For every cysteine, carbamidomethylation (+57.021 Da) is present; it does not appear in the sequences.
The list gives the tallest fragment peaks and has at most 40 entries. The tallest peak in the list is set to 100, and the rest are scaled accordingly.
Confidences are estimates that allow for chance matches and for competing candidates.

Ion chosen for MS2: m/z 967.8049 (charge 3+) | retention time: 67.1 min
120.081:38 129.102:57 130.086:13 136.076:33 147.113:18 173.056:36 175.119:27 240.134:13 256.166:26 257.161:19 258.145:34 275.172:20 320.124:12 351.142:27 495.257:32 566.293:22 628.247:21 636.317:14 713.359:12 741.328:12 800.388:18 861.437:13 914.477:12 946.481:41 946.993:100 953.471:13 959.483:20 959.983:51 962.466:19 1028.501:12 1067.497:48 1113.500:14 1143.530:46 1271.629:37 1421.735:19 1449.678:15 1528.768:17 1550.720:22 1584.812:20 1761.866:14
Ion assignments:
mz,ion
120.081,Imm-F
129.102,y1-H2O
130.086,y1-NH3
136.076,Imm-Y
147.113,y1
173.056,b1
257.161,y2-H2O
258.145,y2-NH3
275.172,y2
320.124,b2
495.257,y4
566.293,y5
628.247,b6
636.317,y11^2
713.359,y6
741.328,b7
800.388,y7
861.437,y24^3
959.483,y17^2
1028.501,y9
1113.500,b10
1143.530,y10
1271.629,y11
1528.768,y14
Possible identities:
  [Carbamyl]-EFGGGHIKDELFGTVKDDLSFAGYQK (almost certain, 99%)
Elemental formula: C131H193N33O42
Bonds covered: 16 of 25

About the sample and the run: Taxon: Homo sapiens. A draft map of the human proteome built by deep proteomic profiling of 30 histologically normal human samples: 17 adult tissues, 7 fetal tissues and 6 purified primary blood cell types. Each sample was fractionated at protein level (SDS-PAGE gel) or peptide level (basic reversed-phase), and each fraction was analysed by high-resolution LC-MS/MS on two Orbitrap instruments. Experimental condition: clinical group: histologically normal; time: adult; material: natural killer cells; extract: basic reversed-phase peptide fractionation; method: basic reversed-phase fractionation, LTQ Orbitrap Elite; fraction: 02. Enzyme used for proteolysis: trypsin. Which fragmentation method? HCD.